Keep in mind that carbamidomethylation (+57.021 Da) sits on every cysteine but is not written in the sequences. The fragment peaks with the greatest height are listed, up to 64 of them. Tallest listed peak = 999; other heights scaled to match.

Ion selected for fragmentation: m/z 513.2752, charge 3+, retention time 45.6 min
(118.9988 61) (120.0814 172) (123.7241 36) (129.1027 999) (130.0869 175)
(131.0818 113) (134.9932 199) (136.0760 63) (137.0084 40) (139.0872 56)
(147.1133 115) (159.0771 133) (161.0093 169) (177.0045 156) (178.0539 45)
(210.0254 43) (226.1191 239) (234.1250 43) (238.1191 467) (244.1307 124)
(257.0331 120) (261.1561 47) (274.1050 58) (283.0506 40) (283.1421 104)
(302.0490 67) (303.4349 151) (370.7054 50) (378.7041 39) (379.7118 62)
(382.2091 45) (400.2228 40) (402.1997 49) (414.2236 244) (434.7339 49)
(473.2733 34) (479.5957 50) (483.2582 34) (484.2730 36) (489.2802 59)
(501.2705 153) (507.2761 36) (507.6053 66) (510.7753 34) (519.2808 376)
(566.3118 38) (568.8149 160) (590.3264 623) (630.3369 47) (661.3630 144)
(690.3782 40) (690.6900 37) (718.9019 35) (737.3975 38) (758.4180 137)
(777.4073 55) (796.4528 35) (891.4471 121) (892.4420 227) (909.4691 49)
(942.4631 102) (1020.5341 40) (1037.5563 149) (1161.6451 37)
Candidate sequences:
  TGDKVPNRVYFNK (0.99)
Modifications: none; Formula: C69H108N20O20; Calculated mass: 1536.8049 Da; Precursor error: -0.7 ppm; Explained intensity: 46%; Bond coverage: 9 of 12; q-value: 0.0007; Protein match: Sidoreflexin (Dvir\GJ11858, B4LD29); Location: 312-324; Species: Drosophila virilis; Measured neutral mass: 1536.804 Da; Order not fixed by the main ion series: P6-R8, Y10-F11
Identified fragments: 120.0814 = imm. F, 129.1027 = y1-H2O+, 130.0869 = y1-NH3+, 131.0818 = y2++, 136.0760 = imm. Y, 147.1133 = y1+, 159.0771 = b2+, 244.1307 = y2-NH3+, 261.1561 = y2+, 274.1050 = b3+, 400.2228 = internal GDKV, 402.1997 = b4+, 434.7339 = b8++, 473.2733 = a5+, 479.5957 = y12+++, 483.2582 = b5-H2O+, 484.2730 = b9++, 501.2705 = b5+, 507.2761 = prec-H2O+++, 507.6053 = prec-NH3+++, 510.7753 = y8-NH3++, 519.2808 = y8++, 566.3118 = internal RVYF, 568.8149 = y9++, 630.3369 = b11-H2O++, 690.3782 = y11++, 777.4073 = internal PNRVYF, 1020.5341 = y8-NH3+, 1037.5563 = y8+

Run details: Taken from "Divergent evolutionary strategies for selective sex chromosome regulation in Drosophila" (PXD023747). The biological material was derived from Drosophila virilis. Sample conditions: treatment: FLAG pull-down of MSL2vir-FLAG; extract: anti-FLAG affinity purification, on-bead tryptic digest. For digestion, trypsin was used. Instrument = Q Exactive HF; fragmentation = HCD.